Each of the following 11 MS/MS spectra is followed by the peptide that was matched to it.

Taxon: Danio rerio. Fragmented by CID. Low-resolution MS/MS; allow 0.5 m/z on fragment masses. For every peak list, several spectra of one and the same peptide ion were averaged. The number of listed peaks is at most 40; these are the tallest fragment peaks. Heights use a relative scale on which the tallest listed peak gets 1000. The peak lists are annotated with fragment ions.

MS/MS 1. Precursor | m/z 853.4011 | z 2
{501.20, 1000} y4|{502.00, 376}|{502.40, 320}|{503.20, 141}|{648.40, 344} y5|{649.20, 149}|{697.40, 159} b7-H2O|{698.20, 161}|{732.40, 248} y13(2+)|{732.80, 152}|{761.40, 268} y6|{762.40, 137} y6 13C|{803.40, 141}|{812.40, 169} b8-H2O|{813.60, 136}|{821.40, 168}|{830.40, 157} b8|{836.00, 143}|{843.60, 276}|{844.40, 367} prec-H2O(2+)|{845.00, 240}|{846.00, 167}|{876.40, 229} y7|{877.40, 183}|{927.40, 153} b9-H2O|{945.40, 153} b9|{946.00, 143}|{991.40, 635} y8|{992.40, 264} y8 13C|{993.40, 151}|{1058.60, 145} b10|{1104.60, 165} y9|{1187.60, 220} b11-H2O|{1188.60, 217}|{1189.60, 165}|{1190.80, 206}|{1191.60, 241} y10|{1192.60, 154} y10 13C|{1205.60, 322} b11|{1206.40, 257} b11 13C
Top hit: LESGQSIDDLM(+15.99)PEQK
Posterior probability: 99%
Modifications: oxidation on M11
Molecular formula: C70H116N18O29S
Matched intensity: 61%

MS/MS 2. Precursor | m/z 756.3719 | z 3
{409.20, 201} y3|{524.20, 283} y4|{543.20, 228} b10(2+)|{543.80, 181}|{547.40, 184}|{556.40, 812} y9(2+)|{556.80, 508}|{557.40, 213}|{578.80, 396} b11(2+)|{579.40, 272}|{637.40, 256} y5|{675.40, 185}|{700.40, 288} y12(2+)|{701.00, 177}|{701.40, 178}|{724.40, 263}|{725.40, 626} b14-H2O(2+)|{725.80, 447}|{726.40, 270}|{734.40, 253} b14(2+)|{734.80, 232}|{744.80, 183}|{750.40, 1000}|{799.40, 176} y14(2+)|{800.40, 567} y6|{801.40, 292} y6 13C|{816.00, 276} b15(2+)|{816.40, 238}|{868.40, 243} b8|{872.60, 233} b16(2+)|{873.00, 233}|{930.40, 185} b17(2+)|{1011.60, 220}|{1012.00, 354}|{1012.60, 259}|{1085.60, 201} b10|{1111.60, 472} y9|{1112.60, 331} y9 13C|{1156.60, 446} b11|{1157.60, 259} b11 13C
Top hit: LNPDTEVVC(+57.02)GAPTIYLDYAR
Posterior probability: 90%
Modifications: carbamidomethylation on C9
Molecular formula: C100H155N25O33S
Matched intensity: 56%
Protein: Triosephosphate isomerase B (tpi1b, Q90XG0)

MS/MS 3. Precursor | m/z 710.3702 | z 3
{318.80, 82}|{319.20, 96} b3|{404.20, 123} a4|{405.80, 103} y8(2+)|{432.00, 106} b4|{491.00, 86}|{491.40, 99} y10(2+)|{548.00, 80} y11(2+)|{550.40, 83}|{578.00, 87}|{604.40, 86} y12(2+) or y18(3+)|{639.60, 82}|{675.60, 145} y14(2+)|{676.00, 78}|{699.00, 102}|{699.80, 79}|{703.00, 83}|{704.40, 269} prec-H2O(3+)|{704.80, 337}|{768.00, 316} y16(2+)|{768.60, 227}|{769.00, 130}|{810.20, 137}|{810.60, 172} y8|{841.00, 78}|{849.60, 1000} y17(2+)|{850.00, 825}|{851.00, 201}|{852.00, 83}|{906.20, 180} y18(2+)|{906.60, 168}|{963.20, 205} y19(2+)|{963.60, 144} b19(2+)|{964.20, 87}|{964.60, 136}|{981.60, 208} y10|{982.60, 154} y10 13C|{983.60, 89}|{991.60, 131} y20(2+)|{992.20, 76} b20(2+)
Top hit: FGNLYNAAAILGNPMVAAHGK
Posterior probability: 99%
Modifications: none
Molecular formula: C96H149N27O26S
Matched intensity: 53%

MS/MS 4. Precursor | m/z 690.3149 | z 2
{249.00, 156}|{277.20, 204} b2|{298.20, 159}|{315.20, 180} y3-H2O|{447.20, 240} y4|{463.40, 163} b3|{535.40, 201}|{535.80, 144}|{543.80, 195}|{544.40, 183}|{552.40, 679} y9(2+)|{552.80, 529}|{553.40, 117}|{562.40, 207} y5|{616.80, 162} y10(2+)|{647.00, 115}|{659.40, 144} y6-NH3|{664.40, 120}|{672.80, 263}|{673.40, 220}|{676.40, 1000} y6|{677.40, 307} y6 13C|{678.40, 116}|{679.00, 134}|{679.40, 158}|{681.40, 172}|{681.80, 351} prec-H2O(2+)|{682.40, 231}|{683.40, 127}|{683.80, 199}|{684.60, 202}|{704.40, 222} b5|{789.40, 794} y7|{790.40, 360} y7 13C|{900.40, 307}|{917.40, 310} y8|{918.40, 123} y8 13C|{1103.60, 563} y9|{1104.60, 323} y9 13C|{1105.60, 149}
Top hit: FEWQINDNADK
Posterior probability: 99%
Modifications: none
Molecular formula: C61H86N16O21
Matched intensity: 60%

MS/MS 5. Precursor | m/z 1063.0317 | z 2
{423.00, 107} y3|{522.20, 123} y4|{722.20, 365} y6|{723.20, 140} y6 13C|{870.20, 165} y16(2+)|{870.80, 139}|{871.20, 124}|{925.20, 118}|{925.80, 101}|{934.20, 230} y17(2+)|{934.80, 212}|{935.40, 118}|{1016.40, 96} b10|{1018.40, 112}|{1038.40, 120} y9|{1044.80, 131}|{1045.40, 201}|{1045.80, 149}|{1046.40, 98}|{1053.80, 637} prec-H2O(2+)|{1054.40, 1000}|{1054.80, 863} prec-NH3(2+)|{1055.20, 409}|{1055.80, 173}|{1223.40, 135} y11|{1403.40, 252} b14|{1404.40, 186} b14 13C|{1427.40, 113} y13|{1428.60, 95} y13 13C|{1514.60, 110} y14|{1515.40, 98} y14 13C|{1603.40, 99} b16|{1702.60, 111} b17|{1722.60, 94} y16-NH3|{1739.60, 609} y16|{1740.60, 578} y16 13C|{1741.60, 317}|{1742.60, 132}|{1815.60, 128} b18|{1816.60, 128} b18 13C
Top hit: GTVKPQSGFNANSDAEVLYK
Posterior probability: 99%
Modifications: none
Molecular formula: C93H145N25O32
Matched intensity: 61%

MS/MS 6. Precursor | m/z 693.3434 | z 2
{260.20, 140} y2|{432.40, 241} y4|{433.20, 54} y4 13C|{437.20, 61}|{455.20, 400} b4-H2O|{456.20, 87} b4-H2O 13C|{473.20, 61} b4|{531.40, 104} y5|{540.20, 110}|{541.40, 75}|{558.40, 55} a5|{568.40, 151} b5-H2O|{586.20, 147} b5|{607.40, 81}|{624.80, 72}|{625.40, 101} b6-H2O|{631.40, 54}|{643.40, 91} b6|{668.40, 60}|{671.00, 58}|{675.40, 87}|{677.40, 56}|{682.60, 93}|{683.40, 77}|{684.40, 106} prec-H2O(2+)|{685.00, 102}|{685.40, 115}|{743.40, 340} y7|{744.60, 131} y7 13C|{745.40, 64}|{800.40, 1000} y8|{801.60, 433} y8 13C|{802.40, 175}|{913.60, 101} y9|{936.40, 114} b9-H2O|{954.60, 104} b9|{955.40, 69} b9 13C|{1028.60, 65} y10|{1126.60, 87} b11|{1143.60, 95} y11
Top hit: EIDDLGPDVGDIK
Posterior probability: 99%
Modifications: none
Molecular formula: C59H96N14O24
Matched intensity: 76%

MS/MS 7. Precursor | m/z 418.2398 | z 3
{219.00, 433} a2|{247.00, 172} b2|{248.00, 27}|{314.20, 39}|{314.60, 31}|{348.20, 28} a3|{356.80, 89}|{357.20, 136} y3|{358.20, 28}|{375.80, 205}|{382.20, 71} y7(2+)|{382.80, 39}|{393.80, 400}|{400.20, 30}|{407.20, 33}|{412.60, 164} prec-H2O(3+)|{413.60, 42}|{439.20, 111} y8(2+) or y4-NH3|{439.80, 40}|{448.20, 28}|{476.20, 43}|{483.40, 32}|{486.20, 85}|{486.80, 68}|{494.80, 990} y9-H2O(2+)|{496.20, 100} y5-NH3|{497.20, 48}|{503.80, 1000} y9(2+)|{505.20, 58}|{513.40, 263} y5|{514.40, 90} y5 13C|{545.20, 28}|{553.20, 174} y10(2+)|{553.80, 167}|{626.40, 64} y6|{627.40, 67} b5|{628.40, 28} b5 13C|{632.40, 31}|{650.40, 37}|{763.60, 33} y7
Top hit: FVENHIGVPIK
Posterior probability: 99%
Modifications: none
Molecular formula: C59H93N15O15
Matched intensity: 71%
Protein: Adenylosuccinate synthetase isozyme 1 (adss1, Q6NSN5)

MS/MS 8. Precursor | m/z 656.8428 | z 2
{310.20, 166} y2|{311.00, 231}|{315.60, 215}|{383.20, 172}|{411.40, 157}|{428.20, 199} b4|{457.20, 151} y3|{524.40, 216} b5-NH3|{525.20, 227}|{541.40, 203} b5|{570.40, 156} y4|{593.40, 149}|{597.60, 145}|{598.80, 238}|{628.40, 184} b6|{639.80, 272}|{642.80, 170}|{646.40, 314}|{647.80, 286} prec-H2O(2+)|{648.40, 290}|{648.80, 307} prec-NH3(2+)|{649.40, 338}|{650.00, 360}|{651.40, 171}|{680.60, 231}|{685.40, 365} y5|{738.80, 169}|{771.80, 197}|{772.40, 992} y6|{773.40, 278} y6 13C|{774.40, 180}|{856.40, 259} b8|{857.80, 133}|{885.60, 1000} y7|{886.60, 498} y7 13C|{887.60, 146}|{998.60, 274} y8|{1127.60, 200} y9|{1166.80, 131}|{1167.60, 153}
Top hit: ANEILSDIFYK
Posterior probability: 99%
Modifications: none
Molecular formula: C61H93N13O19
Matched intensity: 55%

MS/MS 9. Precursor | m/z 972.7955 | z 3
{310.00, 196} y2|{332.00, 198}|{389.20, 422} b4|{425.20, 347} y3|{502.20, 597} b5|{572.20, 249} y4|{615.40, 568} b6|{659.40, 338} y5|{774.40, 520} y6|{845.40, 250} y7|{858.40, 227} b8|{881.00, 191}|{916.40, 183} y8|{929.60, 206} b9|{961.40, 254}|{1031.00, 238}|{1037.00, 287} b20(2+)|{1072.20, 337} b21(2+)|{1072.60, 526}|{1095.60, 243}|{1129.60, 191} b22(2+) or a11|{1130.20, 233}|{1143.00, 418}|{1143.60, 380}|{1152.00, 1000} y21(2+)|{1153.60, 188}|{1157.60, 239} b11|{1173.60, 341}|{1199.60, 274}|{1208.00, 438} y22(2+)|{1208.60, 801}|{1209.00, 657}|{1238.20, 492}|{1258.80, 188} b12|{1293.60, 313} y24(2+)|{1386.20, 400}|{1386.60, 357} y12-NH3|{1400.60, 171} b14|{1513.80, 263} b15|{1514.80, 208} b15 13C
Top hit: (+42.01)-AFAGILNEADITAALQAC(+57.02)QAADSFDYK
Posterior probability: 99%
Modifications: acetylation on the N-terminus and carbamidomethylation on C18
Molecular formula: C128H194N32O44S
Matched intensity: 58%

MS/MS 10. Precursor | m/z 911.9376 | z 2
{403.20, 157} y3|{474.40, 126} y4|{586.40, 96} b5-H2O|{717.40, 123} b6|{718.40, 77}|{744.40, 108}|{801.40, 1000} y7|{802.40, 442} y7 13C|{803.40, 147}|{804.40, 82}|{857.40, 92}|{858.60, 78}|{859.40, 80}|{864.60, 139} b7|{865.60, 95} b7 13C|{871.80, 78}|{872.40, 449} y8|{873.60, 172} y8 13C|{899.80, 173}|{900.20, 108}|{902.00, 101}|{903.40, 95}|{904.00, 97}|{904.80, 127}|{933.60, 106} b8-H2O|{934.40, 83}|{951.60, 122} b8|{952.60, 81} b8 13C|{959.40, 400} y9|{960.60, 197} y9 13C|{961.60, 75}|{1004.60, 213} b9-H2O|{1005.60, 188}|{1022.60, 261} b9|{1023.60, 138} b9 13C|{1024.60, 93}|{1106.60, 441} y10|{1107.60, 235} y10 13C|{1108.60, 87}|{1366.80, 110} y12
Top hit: EDLVFIFSAPDDAPMR
Posterior probability: 90%
Modifications: none
Molecular formula: C82H123N19O26S
Matched intensity: 72%

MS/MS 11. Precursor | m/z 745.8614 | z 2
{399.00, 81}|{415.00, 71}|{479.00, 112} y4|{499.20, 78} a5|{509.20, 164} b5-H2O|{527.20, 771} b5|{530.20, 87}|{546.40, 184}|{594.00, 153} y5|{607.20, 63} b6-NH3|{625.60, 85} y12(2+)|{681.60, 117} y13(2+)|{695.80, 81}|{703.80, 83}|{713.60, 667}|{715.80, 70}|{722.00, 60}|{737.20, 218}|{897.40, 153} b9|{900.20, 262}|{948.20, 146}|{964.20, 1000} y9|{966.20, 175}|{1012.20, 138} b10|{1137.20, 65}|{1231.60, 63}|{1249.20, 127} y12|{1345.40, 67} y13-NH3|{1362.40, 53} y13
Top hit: KILGDPSADDM(+15.99)ANK
Posterior probability: 90%
Modifications: oxidation on M11
Molecular formula: C61H103N17O24S
Matched intensity: 57%